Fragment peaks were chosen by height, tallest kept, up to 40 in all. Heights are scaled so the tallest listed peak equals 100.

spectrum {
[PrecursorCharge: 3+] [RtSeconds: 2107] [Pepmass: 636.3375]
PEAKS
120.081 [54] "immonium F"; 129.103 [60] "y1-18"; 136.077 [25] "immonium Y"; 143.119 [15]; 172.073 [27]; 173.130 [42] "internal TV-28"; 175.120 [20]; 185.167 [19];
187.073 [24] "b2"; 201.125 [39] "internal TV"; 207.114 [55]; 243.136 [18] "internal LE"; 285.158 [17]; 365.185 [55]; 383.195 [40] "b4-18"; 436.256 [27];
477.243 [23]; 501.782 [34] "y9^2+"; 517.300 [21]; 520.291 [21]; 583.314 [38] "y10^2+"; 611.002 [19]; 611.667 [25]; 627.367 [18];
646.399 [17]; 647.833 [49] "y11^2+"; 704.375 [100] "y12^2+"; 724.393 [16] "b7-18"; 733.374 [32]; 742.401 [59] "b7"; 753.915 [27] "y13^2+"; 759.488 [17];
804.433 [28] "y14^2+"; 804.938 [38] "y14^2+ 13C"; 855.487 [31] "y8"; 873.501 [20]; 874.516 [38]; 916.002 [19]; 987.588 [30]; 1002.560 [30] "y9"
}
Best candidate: EGLTVLEYFISSHGARK (highly likely)
Formula: C86H135N23O26
Error: -2.2 ppm
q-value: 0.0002
Protein match: DNA-directed RNA polymerase subunit beta' (rpoC, A0A8S0WLQ8)
Location: 736-752
Organism: Acididesulfobacillus acetoxydans
Precursor neutral mass: 1905.991 Da
Stretches of unproven order: E1-G2, I10-K17

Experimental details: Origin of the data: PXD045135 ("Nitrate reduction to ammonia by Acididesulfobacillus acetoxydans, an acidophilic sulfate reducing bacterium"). Derived from Acididesulfobacillus acetoxydans. Recorded for this sample: strain: DSM 29876; material: cells; medium: anoxic basal medium with glycerol and yeast extract; time: mid-exponential phase; treatment: nitrate as electron acceptor (20 mM nitrate). Proteolysis was carried out with trypsin. Spectra were recorded on Orbitrap Exploris 480 using HCD fragmentation.